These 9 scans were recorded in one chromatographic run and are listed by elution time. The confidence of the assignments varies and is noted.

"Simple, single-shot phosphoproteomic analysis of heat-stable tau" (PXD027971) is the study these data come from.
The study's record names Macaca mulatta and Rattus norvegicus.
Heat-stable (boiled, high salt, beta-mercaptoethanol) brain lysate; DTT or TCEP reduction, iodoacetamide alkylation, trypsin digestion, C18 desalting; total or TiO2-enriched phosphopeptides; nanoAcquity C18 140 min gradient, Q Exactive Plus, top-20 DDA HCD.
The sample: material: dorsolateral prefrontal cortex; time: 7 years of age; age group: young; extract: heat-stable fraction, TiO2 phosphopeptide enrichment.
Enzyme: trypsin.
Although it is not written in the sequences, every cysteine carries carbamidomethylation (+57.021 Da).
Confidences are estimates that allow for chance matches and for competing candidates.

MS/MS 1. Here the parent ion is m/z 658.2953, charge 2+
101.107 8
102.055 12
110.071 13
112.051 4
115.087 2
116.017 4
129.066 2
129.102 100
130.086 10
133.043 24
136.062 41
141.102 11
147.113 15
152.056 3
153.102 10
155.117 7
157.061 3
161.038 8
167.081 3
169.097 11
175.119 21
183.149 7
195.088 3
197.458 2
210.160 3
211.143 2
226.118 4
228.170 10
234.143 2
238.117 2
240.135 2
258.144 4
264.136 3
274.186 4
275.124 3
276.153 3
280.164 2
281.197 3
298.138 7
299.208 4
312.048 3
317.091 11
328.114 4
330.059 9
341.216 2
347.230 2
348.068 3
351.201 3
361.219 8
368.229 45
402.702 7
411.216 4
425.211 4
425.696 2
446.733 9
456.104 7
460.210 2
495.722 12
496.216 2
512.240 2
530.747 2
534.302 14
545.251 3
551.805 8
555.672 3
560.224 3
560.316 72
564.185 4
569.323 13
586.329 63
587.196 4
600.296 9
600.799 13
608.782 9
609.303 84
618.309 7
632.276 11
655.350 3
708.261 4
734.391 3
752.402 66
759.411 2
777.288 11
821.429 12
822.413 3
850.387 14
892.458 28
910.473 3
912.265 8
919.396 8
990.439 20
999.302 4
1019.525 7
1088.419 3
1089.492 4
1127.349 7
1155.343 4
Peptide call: KVAS(ph)PS(ph)PQSVR [secure]
Matched intensity: 38%
Bond coverage: 7 of 10
Organism: Macaca mulatta
Precursor neutral mass: 1314.576 Da
Peak identities:
101.107	a1+
175.119	y1+
210.160	b2-H2O+
211.143	b2-NH3+
228.170	b2+
274.186	y2+
281.197	b3-H2O+
299.208	b3+
361.219	y3+
368.229	b4-H3PO4+
425.696	y7++
460.210	y8-H3PO4++
495.722	y9-H3PO4++
545.251	b5-H2O+
586.329	y5+
609.303	parent-H3PO4++
632.276	b6-H3PO4+
655.350	y6-H3PO4+
752.402	y7-H3PO4+
850.387	y7+
919.396	y8-H3PO4+
990.439	y9-H3PO4+
1088.419	y9+
1089.492	y10-H3PO4+

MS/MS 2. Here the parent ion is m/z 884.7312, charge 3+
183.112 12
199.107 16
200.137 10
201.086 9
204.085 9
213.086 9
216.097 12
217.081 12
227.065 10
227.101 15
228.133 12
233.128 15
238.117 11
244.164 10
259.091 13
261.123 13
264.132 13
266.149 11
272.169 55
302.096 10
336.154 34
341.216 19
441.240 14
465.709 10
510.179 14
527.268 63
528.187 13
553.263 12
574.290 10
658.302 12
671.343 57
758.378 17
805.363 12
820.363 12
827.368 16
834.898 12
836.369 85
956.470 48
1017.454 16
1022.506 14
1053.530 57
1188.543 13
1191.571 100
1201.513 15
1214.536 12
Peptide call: QAEDTISNASSQLSS(ph)PPTSPQSSPR [uncertain]; alternatively QAEDTISNASSQLS(ph)SPPTSPQSSPR [outside chance]; alternatively QAEDTISNASS(ph)QLSSPPTSPQSSPR [outside chance]; alternatively QAEDTISNAS(ph)SQLSSPPTSPQSSPR [outside chance]
Too few site-determining ions to place the modification firmly.
Precursor neutral mass: 2651.172 Da
Peak identities for the leading candidate:
272.169	y2+
527.268	y10++
528.187	b5-NH3+
574.290	y5+
658.302	b6+
671.343	y6+
758.378	y7+
956.470	y9+
1017.454	b10+
1053.530	y10+
1214.536	b12-H2O+

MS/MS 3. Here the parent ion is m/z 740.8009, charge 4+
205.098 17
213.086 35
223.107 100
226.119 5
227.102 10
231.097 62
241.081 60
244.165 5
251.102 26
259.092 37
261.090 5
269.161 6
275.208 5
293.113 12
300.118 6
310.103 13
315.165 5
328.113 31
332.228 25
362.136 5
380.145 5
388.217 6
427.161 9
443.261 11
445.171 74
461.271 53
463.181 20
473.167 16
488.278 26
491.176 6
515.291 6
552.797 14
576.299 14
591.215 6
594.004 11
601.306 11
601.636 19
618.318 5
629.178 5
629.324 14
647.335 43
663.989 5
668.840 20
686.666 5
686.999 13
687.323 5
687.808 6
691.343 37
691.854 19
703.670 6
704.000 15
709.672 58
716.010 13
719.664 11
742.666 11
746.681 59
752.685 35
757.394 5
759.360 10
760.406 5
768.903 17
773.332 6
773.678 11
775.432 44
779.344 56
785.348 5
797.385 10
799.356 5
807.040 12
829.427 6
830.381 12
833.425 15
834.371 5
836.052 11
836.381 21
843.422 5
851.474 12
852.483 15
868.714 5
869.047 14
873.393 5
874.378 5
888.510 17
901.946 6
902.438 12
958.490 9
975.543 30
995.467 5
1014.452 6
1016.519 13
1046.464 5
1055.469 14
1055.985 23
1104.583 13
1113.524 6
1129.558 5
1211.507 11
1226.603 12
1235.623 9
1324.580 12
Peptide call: EESYES(ph)S(ph)GEHESLTMESLKADEGKK [uncertain]; alternatively EES(ph)YES(ph)SGEHESLTMESLKADEGKK [outside chance]; alternatively EES(ph)YESS(ph)GEHESLTMESLKADEGKK [outside chance]
Too few site-determining ions to place the modification firmly.
Precursor neutral mass: 2959.174 Da
Peak identities for the leading candidate:
231.097	a2+
241.081	b2-H2O+
259.092	b2+
275.208	y2+
315.165	y6-H2O++
328.113	b3-H2O+
332.228	y3+
362.136	TME internal
380.145	ESY internal
388.217	y7++
443.261	y4-H2O+
461.271	y4+
488.278	y9++
491.176	b4-H2O+
552.797	y10++
576.299	y5+
601.636	y16+++
618.318	y11++
629.324	y6-H2O+
647.335	y6+
668.840	y12++
768.903	y14++
775.432	y7+
833.425	y15++
888.510	y8+
901.946	y16++
975.543	y9+
1104.583	y10+
1235.623	y11+

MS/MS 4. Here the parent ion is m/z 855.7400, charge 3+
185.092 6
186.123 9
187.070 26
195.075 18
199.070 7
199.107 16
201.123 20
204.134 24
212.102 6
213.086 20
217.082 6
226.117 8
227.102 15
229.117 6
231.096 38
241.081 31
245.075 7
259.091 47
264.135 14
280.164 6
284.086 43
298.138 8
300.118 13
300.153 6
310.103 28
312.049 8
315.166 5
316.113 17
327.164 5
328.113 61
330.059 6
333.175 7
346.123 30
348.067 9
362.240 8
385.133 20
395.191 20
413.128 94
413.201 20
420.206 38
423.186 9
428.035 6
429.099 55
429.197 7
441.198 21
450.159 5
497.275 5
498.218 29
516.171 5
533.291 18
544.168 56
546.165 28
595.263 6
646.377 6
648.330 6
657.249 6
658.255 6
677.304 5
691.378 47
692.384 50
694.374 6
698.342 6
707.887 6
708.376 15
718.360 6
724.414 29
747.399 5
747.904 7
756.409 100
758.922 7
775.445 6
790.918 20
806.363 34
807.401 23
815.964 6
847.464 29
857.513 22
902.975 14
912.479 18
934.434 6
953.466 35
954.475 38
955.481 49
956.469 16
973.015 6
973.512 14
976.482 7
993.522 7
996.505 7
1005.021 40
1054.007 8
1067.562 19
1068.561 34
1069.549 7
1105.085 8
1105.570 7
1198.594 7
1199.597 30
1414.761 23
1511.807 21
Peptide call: EESLGEELS(ph)PPGEM(ox)KPLLLSEGK [secure]
Matched intensity: 38%
Bond coverage: 10 of 22
Precursor neutral mass: 2564.198 Da
Peak identities:
186.123	y2-H2O+
204.134	y2+
231.096	a2+
241.081	b2-H2O+
259.091	b2+
300.153	LGE internal
315.166	y3-H2O+
316.113	GEE internal
328.113	b3-H2O+
333.175	y3+
346.123	b3+
420.206	y4+
429.197	LGEE internal
441.198	b4-H2O+
498.218	b5-H2O+
533.291	y5+
646.377	y6+
707.887	y13++
724.414	y14-CH4SO++
747.399	y14-H2O++
747.904	y14-NH3++
756.409	y14++
790.918	y15-H3PO4++
806.363	b15-H3PO4++
847.464	y16-H3PO4++
1005.021	y19-H3PO4++
1054.007	y19++
1105.085	y21-H3PO4++
1414.761	y13+
1511.807	y14+

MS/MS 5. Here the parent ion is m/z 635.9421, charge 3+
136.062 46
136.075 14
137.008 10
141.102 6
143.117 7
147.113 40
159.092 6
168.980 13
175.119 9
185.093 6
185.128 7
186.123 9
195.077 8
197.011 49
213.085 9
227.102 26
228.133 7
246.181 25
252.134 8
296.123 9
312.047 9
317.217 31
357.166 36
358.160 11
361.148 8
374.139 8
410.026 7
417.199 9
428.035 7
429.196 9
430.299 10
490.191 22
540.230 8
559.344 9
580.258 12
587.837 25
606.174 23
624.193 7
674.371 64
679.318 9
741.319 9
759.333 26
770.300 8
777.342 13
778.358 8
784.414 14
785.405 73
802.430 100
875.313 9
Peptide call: ETS(ph)PESS(ph)LIQDEIAVK [uncertain]; alternatively ETS(ph)PES(ph)SLIQDEIAVK [outside chance]; alternatively ET(ph)S(ph)PESSLIQDEIAVK [outside chance]; alternatively ET(ph)SPESS(ph)LIQDEIAVK [outside chance]
Too few site-determining ions to place the modification firmly.
Precursor neutral mass: 1904.804 Da
Peak identities for the leading candidate:
147.113	y1+
185.128	IA internal
213.085	b2-H2O+
227.102	PE internal
246.181	y2+
317.217	y3+
358.160	DEI internal
429.196	DEIA internal
430.299	y4+
559.344	y5+
606.174	b5-H2O+
624.193	b5+
674.371	y6+
784.414	y7-H2O+
785.405	y7-NH3+
802.430	y7+

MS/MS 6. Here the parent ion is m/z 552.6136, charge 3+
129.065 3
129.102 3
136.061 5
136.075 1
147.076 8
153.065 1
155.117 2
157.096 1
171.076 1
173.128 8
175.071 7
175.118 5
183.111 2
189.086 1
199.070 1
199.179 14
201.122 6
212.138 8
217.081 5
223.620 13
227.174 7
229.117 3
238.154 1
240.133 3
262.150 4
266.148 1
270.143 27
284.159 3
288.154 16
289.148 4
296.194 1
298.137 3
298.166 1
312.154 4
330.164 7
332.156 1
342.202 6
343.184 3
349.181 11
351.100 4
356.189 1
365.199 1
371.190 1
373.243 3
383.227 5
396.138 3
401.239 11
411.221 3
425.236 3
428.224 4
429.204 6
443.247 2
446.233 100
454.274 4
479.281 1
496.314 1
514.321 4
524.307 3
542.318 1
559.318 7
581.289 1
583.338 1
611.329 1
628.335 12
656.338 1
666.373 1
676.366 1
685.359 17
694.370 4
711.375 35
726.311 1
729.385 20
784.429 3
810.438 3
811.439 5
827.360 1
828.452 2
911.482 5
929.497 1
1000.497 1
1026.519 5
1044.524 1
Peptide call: SSLLLDTVTS(ph)IPSSR [secure]
Matched intensity: 68%
Bond coverage: 11 of 14
Precursor neutral mass: 1654.819 Da
Peak identities:
147.076	a2+
173.128	SL-CO internal
175.071	b2+
175.118	y1+
183.111	SL-H2O internal
189.086	DT-CO internal
199.070	DT-H2O internal
199.179	LL-CO internal
201.122	SL internal
217.081	DT internal
223.620	y4++
227.174	LL internal
229.117	LD internal
262.150	y2+
270.143	b3-H2O+
288.154	b3+
312.154	LDT-H2O internal
330.164	LDT internal
332.156	y3-NH3+
342.202	LLD internal
349.181	y3+
365.199	y7-H3PO4++
373.243	a4+
383.227	b4-H2O+
401.239	b4+
428.224	y4-H2O+
429.204	y4-NH3+
443.247	LLDT internal
446.233	y4+
496.314	b5-H2O+
514.321	b5+
559.318	y5+
628.335	y6-H3PO4+
726.311	y6+
729.385	y7-H3PO4+
827.360	y7+
828.452	y8-H3PO4+
929.497	y9-H3PO4+
1044.524	y10-H3PO4+

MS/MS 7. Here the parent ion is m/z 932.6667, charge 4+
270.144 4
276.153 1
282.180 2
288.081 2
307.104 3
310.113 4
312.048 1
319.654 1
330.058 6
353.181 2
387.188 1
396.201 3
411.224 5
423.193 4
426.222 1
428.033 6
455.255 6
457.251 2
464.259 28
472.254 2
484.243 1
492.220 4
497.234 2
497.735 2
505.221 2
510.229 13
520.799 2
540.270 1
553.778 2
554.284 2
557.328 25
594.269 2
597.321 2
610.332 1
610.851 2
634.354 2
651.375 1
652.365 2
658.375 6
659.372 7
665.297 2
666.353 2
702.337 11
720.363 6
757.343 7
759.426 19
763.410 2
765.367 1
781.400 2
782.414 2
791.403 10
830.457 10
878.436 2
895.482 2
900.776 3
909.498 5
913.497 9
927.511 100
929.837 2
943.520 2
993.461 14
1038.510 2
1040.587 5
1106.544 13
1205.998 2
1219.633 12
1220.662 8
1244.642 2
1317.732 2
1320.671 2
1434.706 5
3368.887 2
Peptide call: GHDLSPLASDILTNTS(ph)GSM(ox)DEGDDYLPATTPALEK [outside chance]; alternatively GHDLSPLASDILTNTSGS(ph)M(ox)DEGDDYLPATTPALEK [outside chance]; alternatively GHDLSPLASDILTNTSGSM(ox)DEGDDY(ph)LPATTPALEK [outside chance]; alternatively GHDLSPLASDILTNT(ph)SGSM(ox)DEGDDYLPATTPALEK [outside chance]
Too few site-determining ions to place the modification firmly.
Precursor neutral mass: 3726.638 Da
Peak identities for the leading candidate:
270.144	PAT internal
276.153	y2+
282.180	PLA internal
288.081	GDD internal
310.113	b3+
387.188	LASD internal
396.201	b8++
411.224	PALE internal
423.193	b4+
455.255	y9-H2O++
464.259	y9++
492.220	b5-H2O+
497.234	b10++
510.229	b5+
520.799	y10++
553.778	b11++
554.284	b11++ isotope
557.328	y5+
597.321	PLASDI internal
658.375	y6+
720.363	b7+
759.426	y7+
763.410	a8+
791.403	b8+
830.457	y8+
878.436	b9+
909.498	y9-H2O+
927.511	y9+
993.461	b10+
1040.587	y10+
1106.544	b11+
1219.633	b12+
1320.671	b13+
1434.706	b14+

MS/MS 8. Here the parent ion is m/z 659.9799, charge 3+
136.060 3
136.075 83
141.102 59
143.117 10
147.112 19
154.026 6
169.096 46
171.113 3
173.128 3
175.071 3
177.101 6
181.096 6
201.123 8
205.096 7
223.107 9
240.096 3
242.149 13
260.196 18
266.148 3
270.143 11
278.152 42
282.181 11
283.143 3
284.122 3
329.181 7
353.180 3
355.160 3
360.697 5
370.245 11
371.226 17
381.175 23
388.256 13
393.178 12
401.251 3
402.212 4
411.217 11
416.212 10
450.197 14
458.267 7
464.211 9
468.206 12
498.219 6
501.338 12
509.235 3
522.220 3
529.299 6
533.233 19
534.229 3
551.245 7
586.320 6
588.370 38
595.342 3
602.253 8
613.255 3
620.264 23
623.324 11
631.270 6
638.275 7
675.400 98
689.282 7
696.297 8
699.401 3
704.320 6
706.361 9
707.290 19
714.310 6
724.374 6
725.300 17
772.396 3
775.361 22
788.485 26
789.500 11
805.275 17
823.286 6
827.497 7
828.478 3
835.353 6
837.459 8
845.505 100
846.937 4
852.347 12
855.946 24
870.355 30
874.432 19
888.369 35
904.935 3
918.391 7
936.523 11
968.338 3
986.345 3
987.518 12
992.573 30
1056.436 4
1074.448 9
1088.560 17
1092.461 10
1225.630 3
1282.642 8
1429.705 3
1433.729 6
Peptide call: SST(ph)PPGESYFGLSSLQLK [probable]; alternatively S(ph)STPPGESYFGLSSLQLK [outside chance]
Too few site-determining ions to place the modification firmly.
Matched intensity: 51%
Bond coverage: 11 of 17
Precursor neutral mass: 1976.918 Da
Peak identities for the leading candidate:
136.075	imm Y
143.117	GL-CO internal
147.112	y1+
171.113	GL internal
173.128	LS-CO internal
175.071	b2+
177.101	FG-CO internal
201.123	LS internal
205.096	FG internal
242.149	LQ internal
260.196	y2+
284.122	PGE internal
329.181	SLQ internal
355.160	b4-H3PO4+
370.245	y3-H2O+
371.226	y3-NH3+
381.175	PPGE internal
388.256	y3+
416.212	SSLQ internal
468.206	PPGES internal
501.338	y4+
509.235	b6-H3PO4+
588.370	y5+
631.270	PPGESY internal
638.275	b7-H3PO4+
675.400	y6+
706.361	y13-NH3++
788.485	y7+
805.275	b8-H2O+
823.286	b8+
827.497	y8-H2O+
828.478	y8-NH3+
845.505	y8+
888.369	b9-H3PO4+
968.338	b9-H2O+
986.345	b9+
992.573	y9+
1092.461	b11-H3PO4+

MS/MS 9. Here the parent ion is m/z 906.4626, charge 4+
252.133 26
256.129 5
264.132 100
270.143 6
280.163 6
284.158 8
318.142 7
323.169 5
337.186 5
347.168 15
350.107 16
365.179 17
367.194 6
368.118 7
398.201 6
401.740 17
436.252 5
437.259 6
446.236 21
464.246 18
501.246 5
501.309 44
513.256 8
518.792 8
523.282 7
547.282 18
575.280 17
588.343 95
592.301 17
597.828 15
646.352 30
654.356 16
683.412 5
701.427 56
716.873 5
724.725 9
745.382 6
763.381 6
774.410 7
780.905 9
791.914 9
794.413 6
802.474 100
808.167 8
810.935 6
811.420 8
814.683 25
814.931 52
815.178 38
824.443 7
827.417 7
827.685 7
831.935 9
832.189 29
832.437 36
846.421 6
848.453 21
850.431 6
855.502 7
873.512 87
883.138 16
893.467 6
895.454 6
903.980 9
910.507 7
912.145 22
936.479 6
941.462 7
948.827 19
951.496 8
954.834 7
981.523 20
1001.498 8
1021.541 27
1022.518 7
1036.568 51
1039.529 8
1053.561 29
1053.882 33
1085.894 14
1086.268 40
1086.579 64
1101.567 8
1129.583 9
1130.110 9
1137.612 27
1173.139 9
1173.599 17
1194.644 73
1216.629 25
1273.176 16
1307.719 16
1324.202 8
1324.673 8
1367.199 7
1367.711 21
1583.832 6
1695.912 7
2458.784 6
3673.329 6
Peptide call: VTS(ph)PPTVQSTISSSPIHQLSSTIGTYATLSPTKR [probable]; alternatively VT(ph)SPPTVQSTISSSPIHQLSSTIGTYATLSPTKR [outside chance]
Too few site-determining ions to place the modification firmly.
Matched intensity: 53%
Bond coverage: 19 of 33
Precursor neutral mass: 3621.821 Da
Peak identities for the leading candidate:
270.143	b3-H3PO4+
350.107	b3-H2O+
367.194	b4-H3PO4+
368.118	b3+
401.740	y7++
437.259	y8++
464.246	b5-H3PO4+
501.309	y4+
518.792	y9++
523.282	PPTVQ internal
588.343	y5+
597.828	y11++
654.356	y18+++
683.412	y6-H2O+
701.427	y6+
791.914	y15++
802.474	y7+
811.420	y23+++
814.683	y31++++
814.931	y31++++ isotope
815.178	y31++++ 2nd isotope
848.453	y16++
855.502	y8-H2O+
873.512	y8+
903.980	y17-NH3++
1036.568	y9+
1053.561	y30+++
1085.894	y31+++
1129.583	y21++
1137.612	y10+
1173.139	y22++
1194.644	y11+
1216.629	y23++
1273.176	y24++
1307.719	y12+
1367.199	y26++
1367.711	y26++ isotope
1695.912	y16+